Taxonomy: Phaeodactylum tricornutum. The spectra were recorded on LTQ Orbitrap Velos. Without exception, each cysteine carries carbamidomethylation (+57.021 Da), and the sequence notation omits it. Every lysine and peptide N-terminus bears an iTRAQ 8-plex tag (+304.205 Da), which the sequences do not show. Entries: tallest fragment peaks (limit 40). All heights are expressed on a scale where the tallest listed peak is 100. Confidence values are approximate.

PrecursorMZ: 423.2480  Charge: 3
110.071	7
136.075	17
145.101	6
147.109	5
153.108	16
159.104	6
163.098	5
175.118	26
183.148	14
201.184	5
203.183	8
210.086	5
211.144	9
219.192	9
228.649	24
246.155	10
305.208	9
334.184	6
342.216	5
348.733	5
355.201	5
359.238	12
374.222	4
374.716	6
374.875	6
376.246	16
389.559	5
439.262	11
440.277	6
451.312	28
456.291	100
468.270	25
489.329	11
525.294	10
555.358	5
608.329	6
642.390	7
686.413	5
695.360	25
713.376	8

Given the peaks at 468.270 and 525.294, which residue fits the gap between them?
The separation is 57.024, consistent with glycine (G) at residue mass 57.021.

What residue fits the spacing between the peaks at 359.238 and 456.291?
The residue mass of proline (P) is 97.053, which matches the gap of 97.053.

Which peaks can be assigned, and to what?
175.118 = y1 +R, 246.155 = y2 +A, 359.238 = y3 +L, 456.291 = y4 +P, 228.649 = y4^2, 555.358 = y5 +V, 642.390 = y6 +S, 468.270 = b1 +Y, 525.294 = b2 +G, 713.376 = b4 +TS, 342.216 = y3-NH3, 439.262 = y4-NH3, 608.329 = b3-H2O, 695.360 = b4-H2O, 440.277 = a1, 183.148 = internal PL-CO, 211.144 = internal PL, 136.075 = immonium Y, 305.208 = tag ion

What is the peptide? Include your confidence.
YGTSVPLAR
ID confidence: firm, 99%
Also possible: -

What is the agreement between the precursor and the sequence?
theoretical_mz=423.2486; error=-1.4 ppm.

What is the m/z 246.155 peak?
The peak at m/z 246.155 is y2: the last 2 residues (AR), charge 1+.

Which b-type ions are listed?
b1, b2 and b4.

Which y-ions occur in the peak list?
y1, y2, y3, y4, y5 and y6.